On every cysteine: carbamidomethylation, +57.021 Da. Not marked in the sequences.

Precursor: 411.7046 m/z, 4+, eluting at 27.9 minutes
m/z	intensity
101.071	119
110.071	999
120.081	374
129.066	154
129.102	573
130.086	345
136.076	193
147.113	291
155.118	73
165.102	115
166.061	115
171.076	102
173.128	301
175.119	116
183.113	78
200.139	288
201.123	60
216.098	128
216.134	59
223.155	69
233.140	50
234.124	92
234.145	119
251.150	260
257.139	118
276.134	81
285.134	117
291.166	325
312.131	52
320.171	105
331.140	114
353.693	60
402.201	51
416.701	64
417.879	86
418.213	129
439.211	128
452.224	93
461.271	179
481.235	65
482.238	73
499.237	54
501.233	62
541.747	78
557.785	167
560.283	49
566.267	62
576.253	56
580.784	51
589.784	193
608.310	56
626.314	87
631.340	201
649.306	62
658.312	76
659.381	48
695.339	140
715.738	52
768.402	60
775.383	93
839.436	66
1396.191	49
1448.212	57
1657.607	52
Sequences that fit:
  TNLHFQAHSM[Oxidation]GLGSK | very high
Modified residues: oxidation on M10
Mass error: +0.4 ppm
Intensity explained: 64%
Backbone bonds with an ion: 11 of 14
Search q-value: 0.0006
Precursor neutral mass: 1642.789 Da
Matched peaks: y(1) (147.113), y(2) (234.145), y(3) (291.166), y(5) (461.271), y(6) (608.310), y(7) (695.339), y(8) 2+ (416.701), y(9) 2+ (452.224), y(11) 2+ (589.784), y(12) 2+ (658.312), y(12) 3+ (439.211), b(2) (216.098), y(1)-H2O (129.102), y(1)-NH3 (130.086), y(2)-H2O (216.134), y(7)-CH4SO (631.340), y(8)-CH4SO (768.402), y(9)-CH4SO (839.436), y(11)-CH4SO 2+ (557.785), y(11)-H2O 2+ (580.784), y(12)-CH4SO 2+ (626.314), y(12)-H2O 2+ (649.306), internal LH-CO (223.155), internal LH (251.150), internal HF-CO (257.139), internal FQ (276.134), internal HF (285.134), imm. Q (101.071), imm. H (110.071), imm. F (120.081)

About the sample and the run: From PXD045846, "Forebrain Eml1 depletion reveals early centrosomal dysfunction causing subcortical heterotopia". The sample under study is from Mus musculus. Sample details: strain: Neuro2A; material: cells; genotype: BioID-EML1 T243A mutant; treatment: biotin; dose: 0.05 mM; extract: streptavidin pull-down of biotinylated proteins. Proteins were digested with trypsin. Fragmentation by HCD; spectra measured on Q Exactive.